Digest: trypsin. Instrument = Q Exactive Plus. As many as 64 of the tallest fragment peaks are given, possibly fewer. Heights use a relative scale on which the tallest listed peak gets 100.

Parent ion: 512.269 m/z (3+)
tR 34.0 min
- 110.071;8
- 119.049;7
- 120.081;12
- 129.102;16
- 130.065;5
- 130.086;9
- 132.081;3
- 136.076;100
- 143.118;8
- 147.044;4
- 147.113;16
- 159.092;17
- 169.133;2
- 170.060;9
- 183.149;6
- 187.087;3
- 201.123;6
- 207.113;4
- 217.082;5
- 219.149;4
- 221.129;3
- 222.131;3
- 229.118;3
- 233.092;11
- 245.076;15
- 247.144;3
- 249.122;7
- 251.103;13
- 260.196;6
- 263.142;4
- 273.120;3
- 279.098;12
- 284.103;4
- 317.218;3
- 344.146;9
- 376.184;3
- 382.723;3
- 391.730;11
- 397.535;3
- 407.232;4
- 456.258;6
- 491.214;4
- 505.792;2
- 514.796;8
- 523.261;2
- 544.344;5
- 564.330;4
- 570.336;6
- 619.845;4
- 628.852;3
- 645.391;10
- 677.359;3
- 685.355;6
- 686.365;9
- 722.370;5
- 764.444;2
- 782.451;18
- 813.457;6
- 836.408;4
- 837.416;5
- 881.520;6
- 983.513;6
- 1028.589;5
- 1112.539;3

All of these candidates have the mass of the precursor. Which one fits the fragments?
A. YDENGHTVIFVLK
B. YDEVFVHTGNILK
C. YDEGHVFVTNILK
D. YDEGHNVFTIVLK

B.

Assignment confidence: 0.99
Annotated peaks:
  110.071 imm. H
  120.081 imm. F
  129.102 y1-18
  130.086 y1-17
  136.076 imm. Y
  147.113 y1
  201.123 int EV-28
  217.082 int DE-28
  219.149 int VF-28
  229.118 int EV
  245.076 int DE
  247.144 int VF
  251.103 a2
  260.196 y2
  273.120 int TGN
  279.098 b2
  344.146 int DEV
  376.184 int EVF
  382.723 y7-18^2
  391.730 y7^2
  491.214 int DEVF
  505.792 y9-18^2
  514.796 y9^2
  544.344 y5
  564.330 y10^2
  619.845 y11-18^2
  628.852 y11^2
  645.391 y6
  677.359 y12-18^2
  686.365 y12^2
  764.444 y7-18
  782.451 y7
  881.520 y8
  1028.589 y9